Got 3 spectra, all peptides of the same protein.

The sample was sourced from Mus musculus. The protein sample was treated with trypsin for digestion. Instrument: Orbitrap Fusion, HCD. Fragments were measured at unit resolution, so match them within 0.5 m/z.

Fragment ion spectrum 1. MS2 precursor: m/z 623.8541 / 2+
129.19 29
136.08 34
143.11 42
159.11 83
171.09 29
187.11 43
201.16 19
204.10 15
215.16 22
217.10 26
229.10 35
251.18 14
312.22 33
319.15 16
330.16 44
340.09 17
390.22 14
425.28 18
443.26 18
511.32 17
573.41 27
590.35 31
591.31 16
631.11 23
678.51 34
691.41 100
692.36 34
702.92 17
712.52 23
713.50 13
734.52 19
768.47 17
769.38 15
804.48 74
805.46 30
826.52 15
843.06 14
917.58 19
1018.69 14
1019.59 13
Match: IDTLITSLSQR (confidence 0.99)
Matched peaks:
* 691.41 = y6
* 804.48 = y7
* 330.16 = b3
* 229.10 = b2
* 692.36 = y6 13C
* 312.22 = b3-18
* 590.35 = y5
* 805.46 = y7 13C
* 573.41 = y5-17
* 917.58 = y8
* 201.16 = a2
* 443.26 = b4
* 425.28 = b4-18
* 591.31 = y5 13C
* 1018.69 = y9
* 390.22 = y3

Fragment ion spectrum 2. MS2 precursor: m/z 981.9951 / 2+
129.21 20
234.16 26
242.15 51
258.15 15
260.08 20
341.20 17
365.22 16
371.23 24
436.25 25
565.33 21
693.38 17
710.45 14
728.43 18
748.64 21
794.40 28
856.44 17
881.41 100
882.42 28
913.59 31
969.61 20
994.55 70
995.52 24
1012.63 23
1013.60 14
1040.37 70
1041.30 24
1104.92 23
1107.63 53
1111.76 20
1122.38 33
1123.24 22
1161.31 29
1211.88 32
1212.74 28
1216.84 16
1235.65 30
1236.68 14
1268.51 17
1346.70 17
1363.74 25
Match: LQETQQQLLSTQEAMSK (confidence 0.99)
Matched peaks:
* 881.41 = y8
* 994.55 = y9
* 1107.63 = y10
* 242.15 = b2
* 1235.65 = y11
* 882.42 = y8 13C
* 794.40 = y7
* 234.16 = y2
* 1363.74 = y12
* 436.25 = y4
* 371.23 = b3
* 995.52 = y9 13C
* 565.33 = y5
* 969.61 = b8
* 129.21 = y1-18
* 728.43 = b6
* 856.44 = b7
* 693.38 = y6
* 1346.70 = y12-17
* 365.22 = y3
* 1236.68 = y11 13C
* 710.45 = b6-18

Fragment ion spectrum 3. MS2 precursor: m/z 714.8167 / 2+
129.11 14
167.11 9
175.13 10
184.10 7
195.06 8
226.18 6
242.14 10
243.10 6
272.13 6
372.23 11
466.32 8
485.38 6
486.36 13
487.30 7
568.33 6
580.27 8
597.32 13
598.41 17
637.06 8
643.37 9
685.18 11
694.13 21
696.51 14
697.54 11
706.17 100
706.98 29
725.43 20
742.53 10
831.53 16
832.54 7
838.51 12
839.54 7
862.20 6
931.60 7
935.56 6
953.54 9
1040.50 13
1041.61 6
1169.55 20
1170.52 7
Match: QMESDIQMYQR (confidence 0.99)
Matched peaks:
* 706.17 = precursor-18^2+
* 725.43 = y5
* 1169.55 = y9
* 1040.50 = y8
* 597.32 = y4
* 838.51 = y6
* 372.23 = b3-17
* 175.13 = y1
* 242.14 = b2-18
* 953.54 = y7
* 580.27 = y4-17
* 466.32 = y3
* 1170.52 = y9 13C
* 839.54 = y6 13C
* 935.56 = y7-18
* 1041.61 = y8 13C

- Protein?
  Centromere-associated protein E (Cenpe, Q6RT24).